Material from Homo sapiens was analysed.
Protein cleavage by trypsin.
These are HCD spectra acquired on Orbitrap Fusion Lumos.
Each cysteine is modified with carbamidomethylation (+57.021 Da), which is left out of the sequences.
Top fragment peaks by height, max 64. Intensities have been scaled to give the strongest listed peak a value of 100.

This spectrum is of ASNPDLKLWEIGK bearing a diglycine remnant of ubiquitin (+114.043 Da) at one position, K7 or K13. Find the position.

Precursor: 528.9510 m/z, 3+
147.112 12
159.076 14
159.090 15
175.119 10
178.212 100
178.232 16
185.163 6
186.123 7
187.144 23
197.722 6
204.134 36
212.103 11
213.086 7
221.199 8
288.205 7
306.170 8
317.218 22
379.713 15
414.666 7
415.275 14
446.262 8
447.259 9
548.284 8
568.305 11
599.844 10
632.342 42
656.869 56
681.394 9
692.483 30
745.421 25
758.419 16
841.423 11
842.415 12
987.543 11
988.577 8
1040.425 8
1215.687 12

The site is K7, and the peptide is written ASNPDLK[+114.0429]LWEIGK. With the modification on K7 there is a fit to y_2 at 204.134, y_5 at 632.342 and y_6 at 745.421; with it on K13 there is not.

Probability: 99%
Fragment ions: y_1 147.112, y_2 204.134, y_3 317.218, y_4 446.262, y_5 632.342, y_6 745.421, y_7 987.543, y_9 1215.687, y_10^2 656.869, b_2 159.076, y_2-18 186.123, int. PDLK[+114.0429] 568.305, int. PDLK[+114.0429]L 681.394, immonium W 159.090